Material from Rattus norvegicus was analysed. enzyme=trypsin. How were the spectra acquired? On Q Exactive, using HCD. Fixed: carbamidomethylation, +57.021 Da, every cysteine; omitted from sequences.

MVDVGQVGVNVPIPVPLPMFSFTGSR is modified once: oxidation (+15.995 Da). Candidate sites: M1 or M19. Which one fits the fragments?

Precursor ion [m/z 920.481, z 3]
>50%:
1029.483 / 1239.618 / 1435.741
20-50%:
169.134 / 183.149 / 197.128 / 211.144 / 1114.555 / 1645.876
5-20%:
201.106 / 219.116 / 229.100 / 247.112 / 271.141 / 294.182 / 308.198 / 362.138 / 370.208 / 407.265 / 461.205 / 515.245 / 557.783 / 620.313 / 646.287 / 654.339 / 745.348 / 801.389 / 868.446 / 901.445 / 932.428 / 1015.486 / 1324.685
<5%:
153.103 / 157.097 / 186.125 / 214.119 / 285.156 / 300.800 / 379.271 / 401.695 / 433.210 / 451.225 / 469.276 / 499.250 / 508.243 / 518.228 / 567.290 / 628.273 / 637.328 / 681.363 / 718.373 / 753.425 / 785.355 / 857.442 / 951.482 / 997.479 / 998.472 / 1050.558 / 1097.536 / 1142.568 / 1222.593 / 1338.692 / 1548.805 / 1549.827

M1 bears the modification, and the peptide is M(ox)VDVGQVGVNVPIPVPLPMFSFTGSR. The fragment evidence, y9 at 1029.483, y11 at 1239.618 and y13 at 1435.741, agrees with M1 but not with M19.

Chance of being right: 99%
Ions assigned: {"int(VG)": 157.097, "int(VP-CO)": 169.134, "int(PI-CO)": 183.149, "int(VN-CO)": 186.125, "int(VP)": 197.128, "int(PI)": 211.144, "int(VN)": 214.119, "a2": 219.116, "b2-H2O": 229.100, "b2": 247.112, "int(GVN)": 271.141, "int(VGQ)": 285.156, "int(PVP)": 294.182, "int(PIP)": 308.198, "b3": 362.138, "int(VGVN)": 370.208, "int(VPIP)": 407.265, "a4": 433.210, "b4": 461.205, "y9(2+)": 515.245, "b5": 518.228, "y5": 567.290, "y11(2+)": 620.313, "b6-H2O": 628.273, "b6": 646.287, "y13(2+)": 718.373, "b7": 745.348, "b8-NH3": 785.355, "y7": 801.389, "b9": 901.445, "y8": 932.428, "b10-H2O": 997.479, "b10": 1015.486, "y9": 1029.483, "b11-CH4SO": 1050.558, "b11-NH3": 1097.536, "b11": 1114.555, "y10": 1142.568, "y11-NH3": 1222.593, "y11": 1239.618, "b13": 1324.685, "y12": 1338.692, "y13": 1435.741, "y15": 1645.876}